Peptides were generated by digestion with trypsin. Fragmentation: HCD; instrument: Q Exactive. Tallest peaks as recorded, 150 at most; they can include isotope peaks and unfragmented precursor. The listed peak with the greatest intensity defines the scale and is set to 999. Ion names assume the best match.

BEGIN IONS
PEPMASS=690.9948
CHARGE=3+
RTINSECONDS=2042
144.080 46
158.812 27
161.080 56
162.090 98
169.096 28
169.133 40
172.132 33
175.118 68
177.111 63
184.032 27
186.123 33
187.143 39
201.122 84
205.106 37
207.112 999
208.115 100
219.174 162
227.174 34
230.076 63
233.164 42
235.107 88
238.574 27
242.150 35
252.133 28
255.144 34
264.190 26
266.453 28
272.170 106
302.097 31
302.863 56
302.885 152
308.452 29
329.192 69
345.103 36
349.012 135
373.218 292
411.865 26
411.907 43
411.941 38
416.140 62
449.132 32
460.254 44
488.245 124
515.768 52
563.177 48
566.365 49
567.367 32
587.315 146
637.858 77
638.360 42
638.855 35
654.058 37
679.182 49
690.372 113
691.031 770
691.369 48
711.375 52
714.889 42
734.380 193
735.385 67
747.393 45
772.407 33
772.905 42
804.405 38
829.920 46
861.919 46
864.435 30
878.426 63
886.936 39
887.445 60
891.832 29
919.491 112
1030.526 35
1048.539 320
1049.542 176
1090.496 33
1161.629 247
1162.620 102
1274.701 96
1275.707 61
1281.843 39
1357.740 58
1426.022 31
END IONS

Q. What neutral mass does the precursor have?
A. 2069.963 Da; that is (m/z − 1.00728) times 3.

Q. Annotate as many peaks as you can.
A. {"175.118": "y1", "272.170": "y2", "373.218": "y3", "488.245": "y4", "587.315": "y5", "734.380": "y6", "919.491": "y7", "460.254": "y7 2+", "1048.539": "y8", "1161.629": "y9", "1274.701": "y10", "637.858": "y10 2+", "711.375": "y11 2+", "804.405": "y13 2+", "861.919": "y14 2+", "235.107": "b2", "255.144": "y2-NH3", "1030.526": "y8-H2O", "515.768": "y8-H2O 2+", "1357.740": "y11-CH4SO", "772.407": "y13-CH4SO 2+", "829.920": "y14-CH4SO 2+", "207.112": "a2", "227.174": "int LI", "230.076": "int ND", "302.097": "int DDA", "345.103": "int NDD", "416.140": "int NDDA", "449.132": "int DDAM[Oxidation]", "208.115": "a2 13C", "638.360": "y10 2+ 13C", "735.385": "y6 13C", "772.905": "y13-CH4SO 2+ 13C", "1049.542": "y8 13C", "1275.707": "y10 13C"}

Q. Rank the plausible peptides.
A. SFNDDAM[Oxidation]LIEK[Carbamidomethyl]FVDTPR
Posterior probability: 90%